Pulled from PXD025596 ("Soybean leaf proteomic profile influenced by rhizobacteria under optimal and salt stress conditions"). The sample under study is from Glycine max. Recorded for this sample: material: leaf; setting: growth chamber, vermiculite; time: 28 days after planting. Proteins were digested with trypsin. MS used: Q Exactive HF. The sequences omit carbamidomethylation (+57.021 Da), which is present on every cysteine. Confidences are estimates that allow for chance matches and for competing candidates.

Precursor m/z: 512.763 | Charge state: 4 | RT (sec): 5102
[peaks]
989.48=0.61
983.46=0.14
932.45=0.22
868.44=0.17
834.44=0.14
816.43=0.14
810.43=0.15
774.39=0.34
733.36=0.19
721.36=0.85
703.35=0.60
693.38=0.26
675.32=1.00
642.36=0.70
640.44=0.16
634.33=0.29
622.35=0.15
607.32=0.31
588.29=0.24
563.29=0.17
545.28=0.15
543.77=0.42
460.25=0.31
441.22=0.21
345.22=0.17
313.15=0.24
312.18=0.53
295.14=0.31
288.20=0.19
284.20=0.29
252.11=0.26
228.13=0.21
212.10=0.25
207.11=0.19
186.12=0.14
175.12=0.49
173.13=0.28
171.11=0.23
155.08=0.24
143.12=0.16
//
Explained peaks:
ion	m/z
y5	675.32
b8	721.36
y9	989.48
b8-H2O	703.35
y2	312.18
y1	175.12
y10++	543.77
y6	774.39
b7	634.33
b3	252.11
PGG internal	212.10
PG internal	155.08
y4	588.29
PGGT internal	313.15
y8	932.45
y3	441.22
b6	563.29
b6-H2O	545.28
b9-H2O	816.43
b9	834.44
Putative peptide: GGHPTLASLQPGGTVSFEHR
Confidence: 0.99
Modifications: none
Calculated mass: 2047.0235 Da
Explained intensity: 61%
Backbone bonds with an ion: 14 of 19
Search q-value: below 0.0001
Precursor neutral mass: 2047.023 Da
Stretches of unproven order: G1-H3, P4-L6, G13-T14